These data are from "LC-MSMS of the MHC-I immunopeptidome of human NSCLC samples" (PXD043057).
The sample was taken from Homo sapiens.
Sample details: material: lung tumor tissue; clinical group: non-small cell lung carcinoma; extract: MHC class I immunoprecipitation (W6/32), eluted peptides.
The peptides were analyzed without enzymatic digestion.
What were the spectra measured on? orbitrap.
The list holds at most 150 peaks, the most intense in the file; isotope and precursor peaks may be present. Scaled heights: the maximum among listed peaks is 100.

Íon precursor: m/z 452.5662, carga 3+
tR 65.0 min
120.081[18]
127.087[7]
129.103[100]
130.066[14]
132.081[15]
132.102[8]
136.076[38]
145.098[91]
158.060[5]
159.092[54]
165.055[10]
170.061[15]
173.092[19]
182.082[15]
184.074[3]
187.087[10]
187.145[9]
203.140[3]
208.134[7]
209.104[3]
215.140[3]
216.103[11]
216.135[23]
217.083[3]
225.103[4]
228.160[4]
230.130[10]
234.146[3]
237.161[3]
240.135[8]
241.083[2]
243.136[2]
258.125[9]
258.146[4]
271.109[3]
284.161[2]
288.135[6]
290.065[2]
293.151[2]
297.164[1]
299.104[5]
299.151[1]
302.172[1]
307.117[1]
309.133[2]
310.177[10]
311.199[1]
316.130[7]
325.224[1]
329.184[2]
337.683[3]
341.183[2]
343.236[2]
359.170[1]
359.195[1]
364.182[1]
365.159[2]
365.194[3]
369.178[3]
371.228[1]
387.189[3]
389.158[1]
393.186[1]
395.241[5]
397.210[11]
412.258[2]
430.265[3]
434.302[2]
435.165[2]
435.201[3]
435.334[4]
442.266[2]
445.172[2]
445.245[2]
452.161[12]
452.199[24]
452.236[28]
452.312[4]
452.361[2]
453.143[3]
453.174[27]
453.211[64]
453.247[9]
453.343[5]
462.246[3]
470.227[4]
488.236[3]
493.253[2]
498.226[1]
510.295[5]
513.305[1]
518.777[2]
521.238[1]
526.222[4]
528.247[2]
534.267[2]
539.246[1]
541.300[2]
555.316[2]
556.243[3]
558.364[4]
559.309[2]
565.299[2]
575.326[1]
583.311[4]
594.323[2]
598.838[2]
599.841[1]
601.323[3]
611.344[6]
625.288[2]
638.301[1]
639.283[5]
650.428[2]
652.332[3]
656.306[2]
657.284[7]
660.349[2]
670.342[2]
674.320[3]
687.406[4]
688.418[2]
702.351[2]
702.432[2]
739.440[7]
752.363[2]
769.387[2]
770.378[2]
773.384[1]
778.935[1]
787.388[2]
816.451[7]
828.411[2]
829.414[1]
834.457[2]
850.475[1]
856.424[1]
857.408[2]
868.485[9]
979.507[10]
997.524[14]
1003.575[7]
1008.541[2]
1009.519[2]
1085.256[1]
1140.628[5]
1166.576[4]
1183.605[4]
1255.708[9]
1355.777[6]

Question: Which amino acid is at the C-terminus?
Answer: Residue: tyrosine (Y).

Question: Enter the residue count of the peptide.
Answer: It contains 11 residues.

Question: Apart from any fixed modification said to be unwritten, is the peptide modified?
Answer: No reportable modification.

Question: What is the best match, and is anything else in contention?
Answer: TAWEEKTLSKY - 0.99

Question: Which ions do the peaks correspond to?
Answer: a2 at 145.098 | Imm-W at 159.092 | Imm-Y at 136.076 | b2 at 173.092 | y1 at 182.082 | y8 at 997.524 | y3 at 397.210 | y8-18 at 979.507 | y2 at 310.177 | y7 at 868.485 | y6 at 739.440 | y5 at 611.344 | y4 at 510.295 | y9-17 at 1166.576 | y9 at 1183.605 | internal EEKT at 488.236 | internal EEK-18 at 369.178 | internal EEK at 387.189 | internal KTLS at 430.265 | internal TLS-18 at 284.161 | internal WEE at 445.172 | y2-17 at 293.151 | internal KTL at 343.236 | internal EKT-18 at 341.183 | internal EKT at 359.195 | internal KTL-18 at 325.224 | y7-18 at 850.475 | b3 at 359.170 | internal TLS at 302.172